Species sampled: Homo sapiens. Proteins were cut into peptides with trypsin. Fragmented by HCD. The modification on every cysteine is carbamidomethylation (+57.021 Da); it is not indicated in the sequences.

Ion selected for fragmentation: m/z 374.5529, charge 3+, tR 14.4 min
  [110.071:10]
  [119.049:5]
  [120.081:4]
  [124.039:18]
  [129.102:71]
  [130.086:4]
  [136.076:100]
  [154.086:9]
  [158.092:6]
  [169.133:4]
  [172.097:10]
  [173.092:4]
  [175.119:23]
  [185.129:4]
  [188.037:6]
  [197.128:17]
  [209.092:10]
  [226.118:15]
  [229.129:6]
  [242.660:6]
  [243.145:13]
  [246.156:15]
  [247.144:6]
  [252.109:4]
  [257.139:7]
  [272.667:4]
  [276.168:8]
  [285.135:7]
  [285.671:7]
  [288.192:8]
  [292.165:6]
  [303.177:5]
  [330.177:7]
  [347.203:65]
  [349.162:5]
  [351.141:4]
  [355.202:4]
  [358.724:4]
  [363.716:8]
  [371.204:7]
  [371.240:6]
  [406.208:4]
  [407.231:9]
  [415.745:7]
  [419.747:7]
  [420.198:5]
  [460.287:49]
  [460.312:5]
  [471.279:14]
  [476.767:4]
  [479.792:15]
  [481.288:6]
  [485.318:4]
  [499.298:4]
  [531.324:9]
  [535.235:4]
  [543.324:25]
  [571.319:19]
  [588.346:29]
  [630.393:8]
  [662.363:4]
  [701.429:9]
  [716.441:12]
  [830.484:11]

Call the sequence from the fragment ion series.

Precursor m/z 374.5529, charge 3+, neutral mass 1120.637 Da.

y-ion ladder, read starting at the C-terminus, from H2O plus a proton (19.018):
y1 175.119: +156.101 = R
y2 246.156: +71.037 = A
y3 347.203: +101.047 = T
y4 460.287: +113.084 = L/I
y5 588.346: +128.059 = Q
y6 716.441: +128.095 = K
y7 830.484: +114.043 = N
The last y ion falls 291.16 short of MH+, which corresponds to a mass that would fit K + Y

b series, read from the N-terminus, beginning at a proton (1.007):
b2 292.165: +291.158 = a mass that would fit K + Y
b3 406.208: +114.043 = N
b5 662.363: +256.155 = a mass that would fit K + Q

Result: [gap 291.158]NKQLTAR, incomplete where a mass is shown. L is written for L/I.

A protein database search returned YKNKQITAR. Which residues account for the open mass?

YK accounts for the 291.158 gap (calc. 291.158).
Whole peptide: calculated 1120.635 Da, measured 1120.637.

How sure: confident, 99%
Assignments: 175.119 (y1), 246.156 (y2), 347.203 (y3), 460.287 (y4), 588.346 (y5), 716.441 (y6), 358.724 (y6++), 830.484 (y7), 415.745 (y7++), 479.792 (y8++), 292.165 (b2), 406.208 (b3), 662.363 (b5), 158.092 (y1-NH3), 229.129 (y2-NH3), 330.177 (y3-NH3), 571.319 (y5-NH3), 285.671 (y5-H2O++), 407.231 (y7-NH3++), 471.279 (y8-NH3++), 173.092 (internal TA), 243.145 (internal KN), 371.204 (internal NKQ), 371.240 (internal KNK), 499.298 (internal KNKQ), 136.076 (Imm-Y)